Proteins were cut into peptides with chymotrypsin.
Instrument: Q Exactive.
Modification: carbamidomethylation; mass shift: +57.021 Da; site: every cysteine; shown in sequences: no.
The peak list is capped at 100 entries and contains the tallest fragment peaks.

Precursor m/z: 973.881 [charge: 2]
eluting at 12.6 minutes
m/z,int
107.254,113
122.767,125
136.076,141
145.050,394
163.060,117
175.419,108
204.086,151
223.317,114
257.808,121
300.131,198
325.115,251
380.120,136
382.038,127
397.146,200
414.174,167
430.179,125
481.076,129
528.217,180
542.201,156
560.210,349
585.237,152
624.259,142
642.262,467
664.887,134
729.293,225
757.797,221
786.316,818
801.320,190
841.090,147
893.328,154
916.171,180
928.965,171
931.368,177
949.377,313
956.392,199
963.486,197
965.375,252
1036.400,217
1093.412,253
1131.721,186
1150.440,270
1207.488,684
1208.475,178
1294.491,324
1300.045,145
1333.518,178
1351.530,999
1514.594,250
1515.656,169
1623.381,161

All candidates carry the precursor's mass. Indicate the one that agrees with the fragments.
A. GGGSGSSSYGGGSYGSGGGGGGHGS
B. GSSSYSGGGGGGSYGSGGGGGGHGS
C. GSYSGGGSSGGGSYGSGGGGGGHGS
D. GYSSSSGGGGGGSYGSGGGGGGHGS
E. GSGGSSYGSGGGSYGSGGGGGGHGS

GSGGSSYGSGGGSYGSGGGGGGHGS (E). Matched b and y ions by option: 12 for A, 12 for B, 13 for C, 12 for D and 17 for E.

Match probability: 99%
Annotation:
1351.53,y18
786.32,y11
1207.49,y16
642.26,y9
1294.49,y17
949.38,y12
1150.44,y15
1093.41,y14
965.38,parent-NH3++
1514.59,y19
729.29,y10
757.80,y19++
1036.40,y13
300.13,y3
801.32,y20++
528.22,y7
1333.52,y18-H2O
931.37,y12-H2O
414.17,y5
893.33,b12-H2O
585.24,y8
624.26,y9-H2O
136.08,imm(Y)